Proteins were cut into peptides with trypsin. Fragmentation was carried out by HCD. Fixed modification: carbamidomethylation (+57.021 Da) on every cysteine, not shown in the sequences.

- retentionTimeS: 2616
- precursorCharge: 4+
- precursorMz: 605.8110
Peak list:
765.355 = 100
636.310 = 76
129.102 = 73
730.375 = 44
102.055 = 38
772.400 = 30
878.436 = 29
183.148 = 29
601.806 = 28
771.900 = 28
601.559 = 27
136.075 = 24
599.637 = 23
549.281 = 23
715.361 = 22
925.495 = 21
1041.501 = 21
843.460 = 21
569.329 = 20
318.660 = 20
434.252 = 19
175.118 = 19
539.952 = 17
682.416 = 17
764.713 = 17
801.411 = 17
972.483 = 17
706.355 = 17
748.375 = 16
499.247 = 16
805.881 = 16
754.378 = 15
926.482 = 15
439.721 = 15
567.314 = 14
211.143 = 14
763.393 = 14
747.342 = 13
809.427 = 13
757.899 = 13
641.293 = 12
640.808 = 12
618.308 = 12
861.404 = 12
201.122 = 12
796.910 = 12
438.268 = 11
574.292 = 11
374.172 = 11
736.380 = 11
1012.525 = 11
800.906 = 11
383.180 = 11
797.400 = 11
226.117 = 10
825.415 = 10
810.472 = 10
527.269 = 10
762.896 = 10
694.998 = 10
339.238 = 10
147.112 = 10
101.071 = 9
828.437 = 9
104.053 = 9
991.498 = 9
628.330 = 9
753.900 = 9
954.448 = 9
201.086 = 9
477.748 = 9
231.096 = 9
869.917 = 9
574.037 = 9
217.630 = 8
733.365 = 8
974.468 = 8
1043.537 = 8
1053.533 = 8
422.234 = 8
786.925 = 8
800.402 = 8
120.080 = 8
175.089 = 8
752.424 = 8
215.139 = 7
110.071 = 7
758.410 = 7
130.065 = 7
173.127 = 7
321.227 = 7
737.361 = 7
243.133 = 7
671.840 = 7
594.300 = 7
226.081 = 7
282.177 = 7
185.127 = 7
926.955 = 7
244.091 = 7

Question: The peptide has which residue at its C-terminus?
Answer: R = arginine.

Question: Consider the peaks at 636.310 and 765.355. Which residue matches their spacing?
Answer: Taking the difference yields 129.045, in agreement with glutamate (E), residue mass 129.043.

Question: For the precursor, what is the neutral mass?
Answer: First m/z − 1.00728, then × 4: 2419.215 Da.

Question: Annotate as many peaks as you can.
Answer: 175.118 y1 +R | 434.252 y3 +MK | 217.630 y3²⁺ | 549.281 y4 +D | 636.310 y5 +S | 318.660 y5²⁺ | 765.355 y6 +E | 383.180 y6²⁺ | 878.436 y7 +L | 439.721 y7²⁺ | 640.808 y11²⁺ | 748.375 y13²⁺ +SK | 499.247 y13³⁺ | 805.881 y14²⁺ +D | 869.917 y15²⁺ +Q | 1041.501 y18²⁺ +TEI | 764.713 y20³⁺ +PI | 339.238 b3 +KPI | 569.329 b5 +TE | 682.416 b6 +I | 810.472 b7 +Q | 925.495 b8 +D | 1012.525 b9 +S | 628.330 b11²⁺ +KD | 671.840 b12²⁺ +S | 715.361 b13²⁺ +S | 771.900 b14²⁺ +L | 828.437 b15²⁺ +L | 618.308 y5-H2O | 747.342 y6-H2O | 374.172 y6-H2O²⁺ | 861.404 y7-NH3 | 574.292 y10-H2O²⁺ | 321.227 b3-H2O | 706.355 b13-H2O²⁺ | 762.896 b14-H2O²⁺ | 763.393 b14-NH3²⁺ | 601.559 parent-NH3⁴⁺ | 173.127 SL-CO internal | 183.148 PI-CO internal | 201.122 SL internal | 211.143 PI internal | 215.139 IT internal | 231.096 TE internal | 243.133 EI internal | 244.091 QD internal | 101.071 imm(Q) | 102.055 imm(E) | 104.053 imm(M) | 601.806 parent-NH3⁴⁺ iso1 | 772.400 b14²⁺ iso1

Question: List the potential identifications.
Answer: KPITEIQDSKDSSLLESDMKR (0.99)

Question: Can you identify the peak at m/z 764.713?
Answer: m/z 764.713 represents y20³⁺, namely the last 20 residues (PITEIQDSKDSSLLESDMKR), charge 3+.

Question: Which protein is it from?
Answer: Nuclear valosin-containing protein-like (NVL, O15381), residues 199 to 219.

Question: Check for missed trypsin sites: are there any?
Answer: 2, located after K10 and K20.

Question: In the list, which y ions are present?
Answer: y1, y3, y4, y5, y6, y7, y11, y13, y14, y15, y18 and y20.